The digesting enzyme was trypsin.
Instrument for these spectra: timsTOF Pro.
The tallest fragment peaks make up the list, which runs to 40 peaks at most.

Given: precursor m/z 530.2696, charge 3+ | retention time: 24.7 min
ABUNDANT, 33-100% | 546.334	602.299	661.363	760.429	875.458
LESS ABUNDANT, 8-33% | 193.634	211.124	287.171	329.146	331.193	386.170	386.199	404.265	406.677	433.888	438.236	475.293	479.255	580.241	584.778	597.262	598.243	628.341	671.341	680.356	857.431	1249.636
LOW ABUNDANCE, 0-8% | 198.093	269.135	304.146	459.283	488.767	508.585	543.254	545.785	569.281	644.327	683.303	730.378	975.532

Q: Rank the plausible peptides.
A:
* AGTGVDNVDVDAATKR: high

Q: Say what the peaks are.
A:
y6+ 661.36
y8+ 875.46
y5+ 546.33
y11++ 602.30
y7+ 760.43
y3+ 404.27
int VDN 329.15
b7-H2O+ 597.26
y4+ 475.29
y13-H2O++ 671.34
b7-NH3+ 598.24
y8-H2O+ 857.43
b5+ 386.20
y13++ 680.36
y9-NH3++ 479.26
y8++ 438.24
y6-NH3+ 644.33

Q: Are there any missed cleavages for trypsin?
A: 1: after K15.